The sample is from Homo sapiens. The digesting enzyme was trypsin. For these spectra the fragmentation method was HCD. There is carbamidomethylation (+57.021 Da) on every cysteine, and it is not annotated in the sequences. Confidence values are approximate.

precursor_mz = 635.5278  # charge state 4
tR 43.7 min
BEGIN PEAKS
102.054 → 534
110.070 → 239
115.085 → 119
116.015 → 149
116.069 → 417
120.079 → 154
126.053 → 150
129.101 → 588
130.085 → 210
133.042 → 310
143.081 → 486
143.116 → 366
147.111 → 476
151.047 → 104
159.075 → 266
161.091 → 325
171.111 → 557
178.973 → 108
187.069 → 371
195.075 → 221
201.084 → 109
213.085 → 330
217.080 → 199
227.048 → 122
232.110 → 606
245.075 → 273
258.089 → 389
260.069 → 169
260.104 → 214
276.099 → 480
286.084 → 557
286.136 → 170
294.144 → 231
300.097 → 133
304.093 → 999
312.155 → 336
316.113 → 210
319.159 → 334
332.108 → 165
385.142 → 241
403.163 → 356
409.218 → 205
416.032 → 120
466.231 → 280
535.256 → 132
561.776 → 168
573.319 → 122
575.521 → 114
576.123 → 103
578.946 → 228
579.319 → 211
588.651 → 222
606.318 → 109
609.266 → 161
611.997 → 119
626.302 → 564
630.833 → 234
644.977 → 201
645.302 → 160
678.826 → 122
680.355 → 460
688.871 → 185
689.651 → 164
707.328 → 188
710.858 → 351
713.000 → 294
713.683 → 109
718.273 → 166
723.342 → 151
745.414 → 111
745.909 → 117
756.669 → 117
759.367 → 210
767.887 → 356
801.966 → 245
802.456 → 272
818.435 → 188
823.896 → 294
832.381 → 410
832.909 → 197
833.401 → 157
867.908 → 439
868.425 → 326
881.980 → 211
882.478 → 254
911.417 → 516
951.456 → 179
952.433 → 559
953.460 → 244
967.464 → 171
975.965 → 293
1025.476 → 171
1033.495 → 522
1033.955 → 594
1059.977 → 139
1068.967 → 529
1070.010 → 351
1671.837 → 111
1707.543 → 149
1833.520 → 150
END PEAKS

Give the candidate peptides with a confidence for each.
(ac)-TCVADESAENCDKSLHTLFGDK (confidence 99%)

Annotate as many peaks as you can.
147.111,y1 +K
319.159,y3 +GD
466.231,y4 +F
579.319,y5 +L
680.355,y6 +T
409.218,y7²⁺ +H
573.319,y10²⁺ +KSL
630.833,y11²⁺ +D
710.858,y12²⁺ +C
832.381,y14²⁺ +EN
867.908,y15²⁺ +A
578.946,y15³⁺
911.417,y16²⁺ +S
975.965,y17²⁺ +E
1068.967,y19²⁺ +AD
713.000,y19³⁺
304.093,b2 +(ac)-TC
403.163,b3 +V
718.273,b6 +ADE
129.101,y1-H2O
130.085,y1-NH3
759.367,y13-NH3²⁺
1059.977,y19-H2O²⁺
286.084,b2-H2O
116.069,a1
276.099,a2
316.113,internal ADE
332.108,internal DES
102.054,imm(E)
110.070,imm(H)
120.079,imm(F)
133.042,imm(C(cam))

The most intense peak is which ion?
What appears at m/z 304.093 is b2, namely the first 2 residues (TC), charge 1+.

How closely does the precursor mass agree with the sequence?
We calculate m/z 635.5323, so the error is -7.1 ppm.